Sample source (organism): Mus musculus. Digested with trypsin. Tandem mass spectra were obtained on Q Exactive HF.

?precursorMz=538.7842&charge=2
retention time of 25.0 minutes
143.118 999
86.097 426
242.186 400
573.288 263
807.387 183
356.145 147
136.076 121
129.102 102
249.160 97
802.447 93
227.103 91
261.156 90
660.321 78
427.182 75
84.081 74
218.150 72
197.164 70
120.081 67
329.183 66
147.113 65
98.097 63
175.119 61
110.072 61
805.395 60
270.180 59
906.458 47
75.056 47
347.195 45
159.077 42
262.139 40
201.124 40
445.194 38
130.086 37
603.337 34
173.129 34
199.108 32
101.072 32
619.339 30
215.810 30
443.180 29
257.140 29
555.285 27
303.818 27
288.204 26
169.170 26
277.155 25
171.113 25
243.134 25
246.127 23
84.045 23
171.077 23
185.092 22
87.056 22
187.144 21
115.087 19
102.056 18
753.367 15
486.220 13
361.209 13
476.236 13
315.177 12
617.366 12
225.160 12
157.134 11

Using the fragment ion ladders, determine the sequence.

At charge 2+, a precursor m/z of 538.7842 gives a neutral mass of 1075.554 Da.

Series: y; read from: C-terminus; start: water plus a proton (19.018):
y1 147.113: +128.095 = K
y2 218.150: +71.037 = A
y3 347.195: +129.045 = E
y4 476.236: +129.041 = E
y5 573.288: +97.052 = P
y6 660.321: +87.033 = S
y7 807.387: +147.066 = F
y8 906.458: +99.071 = V
Gap from the last y ion to MH+: 170.10 = L/I with the terminal +57.02

b ladder as read from the N-terminus, with a proton (1.007) as the base:
b1 171.113: +170.106 = L/I with the terminal +57.02
b2 270.180: +99.067 = V

For the matched peptide, (cam)-IVFSPEEAK, the calculated mass is 1075.555 Da. The mass differences alone cannot distinguish L from I.

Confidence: probable
Identified fragments: 143.118 is a1, 86.097 is imm L/I, 242.186 is a2, 573.288 is y5, 807.387 is y7, 356.145 is int. PEE, 129.102 is y1-H2O, 227.103 is int. PE, 660.321 is y6, 427.182 is int. PEEA, 84.081 is imm K-NH3, 218.150 is y2, 120.081 is imm F, 329.183 is y3-H2O, 147.113 is y1, 270.180 is b2, 906.458 is y8, 347.195 is y3, 201.124 is y2-NH3, 130.086 is y1-NH3, 199.108 is int. PE-CO, 443.180 is int. SPEE, 171.113 is b1, 84.045 is imm E-H2O, 185.092 is int. SP, 102.056 is imm E, 476.236 is y4